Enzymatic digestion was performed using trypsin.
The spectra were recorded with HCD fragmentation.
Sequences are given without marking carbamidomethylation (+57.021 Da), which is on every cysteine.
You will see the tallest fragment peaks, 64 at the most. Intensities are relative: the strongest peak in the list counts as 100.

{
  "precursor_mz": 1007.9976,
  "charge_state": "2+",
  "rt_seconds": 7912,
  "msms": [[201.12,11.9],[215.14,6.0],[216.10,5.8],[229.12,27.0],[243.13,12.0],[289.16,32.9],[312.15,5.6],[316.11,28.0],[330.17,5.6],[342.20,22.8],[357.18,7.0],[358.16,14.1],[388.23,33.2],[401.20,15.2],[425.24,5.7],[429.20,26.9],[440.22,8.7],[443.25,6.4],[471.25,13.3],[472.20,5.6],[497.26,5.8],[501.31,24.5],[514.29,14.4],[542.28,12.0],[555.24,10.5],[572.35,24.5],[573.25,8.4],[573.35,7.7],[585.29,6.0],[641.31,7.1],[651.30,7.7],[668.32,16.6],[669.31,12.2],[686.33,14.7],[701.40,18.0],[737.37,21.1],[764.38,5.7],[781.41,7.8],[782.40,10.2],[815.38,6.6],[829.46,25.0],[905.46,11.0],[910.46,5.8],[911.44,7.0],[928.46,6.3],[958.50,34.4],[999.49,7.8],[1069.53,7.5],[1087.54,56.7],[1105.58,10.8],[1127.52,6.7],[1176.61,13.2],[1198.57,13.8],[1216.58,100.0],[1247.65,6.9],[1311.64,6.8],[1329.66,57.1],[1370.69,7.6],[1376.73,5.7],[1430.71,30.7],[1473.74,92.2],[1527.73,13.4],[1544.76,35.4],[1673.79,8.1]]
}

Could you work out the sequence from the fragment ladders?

The precursor's neutral mass is 2013.981 Da, given m/z 1007.9976 and charge 2+.

The y ions, taken from the C-terminus, build up from water plus a proton (19.018):
y2 289.16: +270.14 = a gap that could be N + R
y3 388.23: +99.07 = V
y4 501.31: +113.08 = L/I
y5 572.35: +71.04 = A
y6 701.40: +129.05 = E
y7 829.46: +128.06 = Q
y8 958.50: +129.04 = E
y9 1087.54: +129.04 = a mass that would fit E
y10 1216.58: +129.04 = E
y11 1329.66: +113.08 = L/I
y12 1430.71: +101.05 = T
y13 1544.76: +114.05 = N
y14 1673.79: +129.03 = E
Difference between MH+ and the last y ion: 341.20 = an unassigned stretch

b series, N-terminal residue first, counted from a proton (1.007):
b2 229.12: +228.11 = a gap that could be D + L/I, or E + V, or M + P
b3 342.20: +113.08 = L/I
b4 471.25: +129.05 = E
b5 585.29: +114.04 = N
b6 686.33: +101.04 = T
b8 928.46: +242.13 = a gap that could be E + L/I, or K + N

These singly charged ions give only part of the sequence: <228.11>LENTLE<129.04>EQEALV<270.14>. Read L as L or I.

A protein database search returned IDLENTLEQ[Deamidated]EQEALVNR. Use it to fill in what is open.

ID weighs 228.111, for the gap of 228.11.
Q[Deamidated] weighs 129.043, for the gap of 129.04.
NR weighs 270.144, for the gap of 270.14.
The whole peptide comes to 2013.985 Da, against 2013.981 measured.

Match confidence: 0.99
Annotation: 289.16 (y2); 388.23 (y3); 501.31 (y4); 572.35 (y5); 701.40 (y6); 829.46 (y7); 958.50 (y8); 1087.54 (y9); 1216.58 (y10); 1329.66 (y11); 1430.71 (y12); 1544.76 (y13); 1673.79 (y14); 229.12 (b2); 342.20 (b3); 471.25 (b4); 585.29 (b5); 686.33 (b6); 928.46 (b8); 1069.53 (y9-18); 1198.57 (y10-18); 1527.73 (y13-17); 668.32 (b6-18); 669.31 (b6-17); 781.41 (b7-18); 782.40 (b7-17); 910.46 (b8-18); 911.44 (b8-17); 201.12 (a2); 443.25 (a4); 999.49 (prec-17^2); 215.14 (TL internal); 216.10 (NT internal); 243.13 (LE internal); 357.18 (LEN internal); 358.16 (DLE internal)